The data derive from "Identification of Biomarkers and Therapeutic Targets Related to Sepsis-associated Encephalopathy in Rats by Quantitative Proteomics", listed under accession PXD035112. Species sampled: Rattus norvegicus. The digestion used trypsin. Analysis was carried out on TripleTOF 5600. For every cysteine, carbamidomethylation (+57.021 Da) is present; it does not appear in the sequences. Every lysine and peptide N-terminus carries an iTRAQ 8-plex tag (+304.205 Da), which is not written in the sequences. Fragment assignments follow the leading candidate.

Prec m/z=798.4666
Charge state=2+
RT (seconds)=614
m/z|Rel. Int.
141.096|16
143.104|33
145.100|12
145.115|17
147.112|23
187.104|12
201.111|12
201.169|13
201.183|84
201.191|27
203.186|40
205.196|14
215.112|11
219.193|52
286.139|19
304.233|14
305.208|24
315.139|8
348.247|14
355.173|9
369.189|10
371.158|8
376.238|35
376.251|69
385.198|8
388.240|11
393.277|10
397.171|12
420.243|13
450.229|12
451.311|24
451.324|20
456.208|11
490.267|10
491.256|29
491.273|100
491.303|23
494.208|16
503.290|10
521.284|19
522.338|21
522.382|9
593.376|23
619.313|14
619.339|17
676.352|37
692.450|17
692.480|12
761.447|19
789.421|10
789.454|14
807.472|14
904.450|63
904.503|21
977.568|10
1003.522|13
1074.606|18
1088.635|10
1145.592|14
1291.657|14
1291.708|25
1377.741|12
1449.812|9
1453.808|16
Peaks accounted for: b2 at 491.27 | b1 at 376.25 | b6 at 904.45 | b4 at 676.35 | tag ion at 305.21 | y1 at 451.32 | internal GLD at 286.14 | y4 at 692.45 | b3 at 619.34 | a1 at 348.25 | b5 at 789.45 | y5 at 807.47 | b9 at 1145.59 | b7 at 1003.52 | y8-NH3 at 1088.64 | y7 at 977.57
Top candidate: ADQGLDVAAK
Conf.: 0.99
PTMs: only the fixed ones
Elemental formula: C55[13C]14H118N18[15N]2O22
Calculated mass: 1594.9140 Da
Matched intensity: 34%
From protein: Microtubule-associated protein 2 (Map2, P15146)
Location: 1037-1046
Taxon: Rattus norvegicus
Residues the ladder does not order: none